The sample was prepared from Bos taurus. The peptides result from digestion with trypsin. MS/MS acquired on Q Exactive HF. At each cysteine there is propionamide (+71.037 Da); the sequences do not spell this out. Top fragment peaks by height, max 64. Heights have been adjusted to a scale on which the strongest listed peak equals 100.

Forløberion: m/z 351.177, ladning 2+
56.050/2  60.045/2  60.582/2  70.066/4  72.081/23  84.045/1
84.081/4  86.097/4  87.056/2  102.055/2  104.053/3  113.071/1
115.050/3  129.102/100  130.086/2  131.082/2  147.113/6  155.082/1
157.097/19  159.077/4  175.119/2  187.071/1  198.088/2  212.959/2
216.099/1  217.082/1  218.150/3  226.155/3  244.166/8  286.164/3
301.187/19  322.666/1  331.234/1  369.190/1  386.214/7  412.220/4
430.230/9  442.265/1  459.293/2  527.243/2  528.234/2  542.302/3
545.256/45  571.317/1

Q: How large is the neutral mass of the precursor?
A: 700.339 Da [(m/z − 1.00728) × 2].

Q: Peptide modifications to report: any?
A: No reportable modification.

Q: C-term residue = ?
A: Lysine, symbol K.

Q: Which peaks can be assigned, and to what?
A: 70.066 immonium P, 72.081 immonium V, 84.045 immonium E-H2O, 84.081 immonium K-NH3, 102.055 immonium E, 129.102 a2, 130.086 y1-NH3, 147.113 y1, 155.082 internal-GP, 157.097 b2, 159.077 internal-EG-CO, 187.071 internal-EG, 226.155 y2-H2O, 244.166 y2, 301.187 y3, 322.666 y6++, 412.220 y4-H2O, 430.230 y4, 527.243 y5-H2O, 528.234 y5-NH3, 545.256 y5

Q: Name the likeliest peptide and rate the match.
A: GVDEGPK, probability 0.99

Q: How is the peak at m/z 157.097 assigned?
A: The m/z 157.097 peak is b2, meaning the first 2 residues (GV), charge 1+.

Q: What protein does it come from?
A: Glycerol-3-phosphate dehydrogenase [NAD(+)], cytoplasmic (GPD1, Q5EA88), residues 121 to 127.